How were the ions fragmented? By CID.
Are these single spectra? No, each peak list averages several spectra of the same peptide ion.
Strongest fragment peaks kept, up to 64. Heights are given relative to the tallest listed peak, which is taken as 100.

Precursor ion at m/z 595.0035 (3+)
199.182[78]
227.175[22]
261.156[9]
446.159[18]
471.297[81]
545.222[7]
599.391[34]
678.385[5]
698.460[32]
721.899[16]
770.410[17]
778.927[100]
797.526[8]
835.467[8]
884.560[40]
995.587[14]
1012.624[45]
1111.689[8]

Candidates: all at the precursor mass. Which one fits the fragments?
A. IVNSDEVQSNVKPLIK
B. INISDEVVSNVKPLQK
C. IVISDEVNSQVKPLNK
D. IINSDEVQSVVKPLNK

D
b and y ions with a match: 1 for A, 5 for B, 5 for C and 13 for D.

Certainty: high, 99%
Assigned peaks: 261.16 y2, 471.30 y4, 599.39 y5, 698.46 y6, 797.53 y7, 884.56 y8, 1012.62 y9, 1111.69 y10, 678.39 y12++, 721.90 y13++, 778.93 y14++, 835.47 y15++, 227.18 b2, 995.59 y9-NH3, 770.41 y14-NH3++, 199.18 a2, 446.16 internal-NSDE